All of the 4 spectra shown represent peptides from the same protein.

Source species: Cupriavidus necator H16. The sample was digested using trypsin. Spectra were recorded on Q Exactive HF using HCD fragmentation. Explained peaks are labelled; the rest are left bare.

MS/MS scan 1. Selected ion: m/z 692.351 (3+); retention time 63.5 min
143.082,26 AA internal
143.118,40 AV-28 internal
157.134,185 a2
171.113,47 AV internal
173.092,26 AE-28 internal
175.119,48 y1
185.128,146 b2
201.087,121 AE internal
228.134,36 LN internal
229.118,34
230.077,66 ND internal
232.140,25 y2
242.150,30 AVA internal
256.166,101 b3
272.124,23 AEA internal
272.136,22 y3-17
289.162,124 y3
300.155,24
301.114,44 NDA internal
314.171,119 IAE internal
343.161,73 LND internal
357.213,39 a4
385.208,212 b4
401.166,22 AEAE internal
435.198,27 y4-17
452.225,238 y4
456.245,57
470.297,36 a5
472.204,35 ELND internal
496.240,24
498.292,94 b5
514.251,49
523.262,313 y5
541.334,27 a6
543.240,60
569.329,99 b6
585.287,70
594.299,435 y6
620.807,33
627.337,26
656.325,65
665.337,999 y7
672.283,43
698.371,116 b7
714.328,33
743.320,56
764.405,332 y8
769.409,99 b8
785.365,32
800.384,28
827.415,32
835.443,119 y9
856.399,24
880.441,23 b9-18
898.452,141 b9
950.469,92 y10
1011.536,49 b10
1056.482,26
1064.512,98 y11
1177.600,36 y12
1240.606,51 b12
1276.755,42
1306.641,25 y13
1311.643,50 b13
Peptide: AIAELAEAELNDAVAAAYGGR
Estimated confidence: very high

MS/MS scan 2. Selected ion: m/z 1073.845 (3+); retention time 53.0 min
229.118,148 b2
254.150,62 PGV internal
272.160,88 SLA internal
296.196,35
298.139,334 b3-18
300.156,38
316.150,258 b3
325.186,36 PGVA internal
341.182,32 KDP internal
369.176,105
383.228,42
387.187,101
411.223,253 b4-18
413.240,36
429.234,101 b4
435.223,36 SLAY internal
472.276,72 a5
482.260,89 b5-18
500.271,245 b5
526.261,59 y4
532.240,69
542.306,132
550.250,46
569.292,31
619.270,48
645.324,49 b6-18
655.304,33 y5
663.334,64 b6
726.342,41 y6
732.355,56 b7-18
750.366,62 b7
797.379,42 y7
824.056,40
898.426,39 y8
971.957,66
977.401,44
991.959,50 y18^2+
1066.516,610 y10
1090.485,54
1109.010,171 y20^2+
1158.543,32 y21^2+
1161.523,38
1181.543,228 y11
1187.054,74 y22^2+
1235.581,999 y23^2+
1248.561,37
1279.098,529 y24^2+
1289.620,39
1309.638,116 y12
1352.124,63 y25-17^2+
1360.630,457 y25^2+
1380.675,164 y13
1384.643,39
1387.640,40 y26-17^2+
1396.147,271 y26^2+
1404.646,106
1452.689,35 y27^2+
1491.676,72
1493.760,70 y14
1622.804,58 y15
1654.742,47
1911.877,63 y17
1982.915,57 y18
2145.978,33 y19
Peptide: DLSLAYSPGVAYAC(cam)EEIAKDPATAAEYTSR
Estimated confidence: very high

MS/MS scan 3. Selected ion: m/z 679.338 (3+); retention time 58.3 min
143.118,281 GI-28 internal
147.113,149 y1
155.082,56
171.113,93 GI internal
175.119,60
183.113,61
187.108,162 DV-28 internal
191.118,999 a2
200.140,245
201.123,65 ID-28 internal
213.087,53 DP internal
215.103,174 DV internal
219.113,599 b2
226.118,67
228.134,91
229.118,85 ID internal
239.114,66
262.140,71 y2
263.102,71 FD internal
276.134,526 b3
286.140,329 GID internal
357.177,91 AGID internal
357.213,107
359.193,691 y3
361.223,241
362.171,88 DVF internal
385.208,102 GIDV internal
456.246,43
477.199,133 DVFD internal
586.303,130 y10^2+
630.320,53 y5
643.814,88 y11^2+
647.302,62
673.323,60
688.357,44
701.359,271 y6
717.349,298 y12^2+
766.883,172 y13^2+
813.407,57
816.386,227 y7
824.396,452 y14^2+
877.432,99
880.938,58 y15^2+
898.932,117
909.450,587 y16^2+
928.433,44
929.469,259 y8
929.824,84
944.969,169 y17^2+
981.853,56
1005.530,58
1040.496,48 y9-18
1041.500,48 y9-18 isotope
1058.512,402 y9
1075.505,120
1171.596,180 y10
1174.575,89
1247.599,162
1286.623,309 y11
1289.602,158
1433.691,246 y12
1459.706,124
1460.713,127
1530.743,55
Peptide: FAGIDVFDIELDARDPDK
Estimated confidence: very high

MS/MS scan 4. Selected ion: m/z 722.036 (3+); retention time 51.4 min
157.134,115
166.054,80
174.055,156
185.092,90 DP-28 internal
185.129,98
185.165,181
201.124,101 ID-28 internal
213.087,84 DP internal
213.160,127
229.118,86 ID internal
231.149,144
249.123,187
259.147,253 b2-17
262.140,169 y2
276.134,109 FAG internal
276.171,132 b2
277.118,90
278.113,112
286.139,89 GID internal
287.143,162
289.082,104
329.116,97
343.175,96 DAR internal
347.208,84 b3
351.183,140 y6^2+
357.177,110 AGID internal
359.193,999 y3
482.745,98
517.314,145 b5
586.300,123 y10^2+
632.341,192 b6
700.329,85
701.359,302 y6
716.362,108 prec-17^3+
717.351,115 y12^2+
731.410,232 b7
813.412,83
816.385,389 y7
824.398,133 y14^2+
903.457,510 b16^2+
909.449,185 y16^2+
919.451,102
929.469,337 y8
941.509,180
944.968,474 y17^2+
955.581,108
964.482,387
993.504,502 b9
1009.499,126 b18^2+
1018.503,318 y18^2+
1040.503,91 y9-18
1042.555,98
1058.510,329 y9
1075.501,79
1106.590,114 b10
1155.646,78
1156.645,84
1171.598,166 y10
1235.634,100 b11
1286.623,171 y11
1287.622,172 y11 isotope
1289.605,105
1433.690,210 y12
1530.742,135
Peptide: KFAGIDVFDIELDARDPDK
Estimated confidence: very high

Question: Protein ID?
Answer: Malic enzyme (NADP) (maeB, Q0KCX7).

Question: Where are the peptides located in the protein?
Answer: DLSLAYSPGVAYACEEIAKDPATAAEYTSR (50-79), KFAGIDVFDIELDARDPDK (116-134), FAGIDVFDIELDARDPDK (117-134), AIAELAEAELNDAVAAAYGGR (365-385).

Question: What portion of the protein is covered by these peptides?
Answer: That is 70 of 773 residues, so 9%.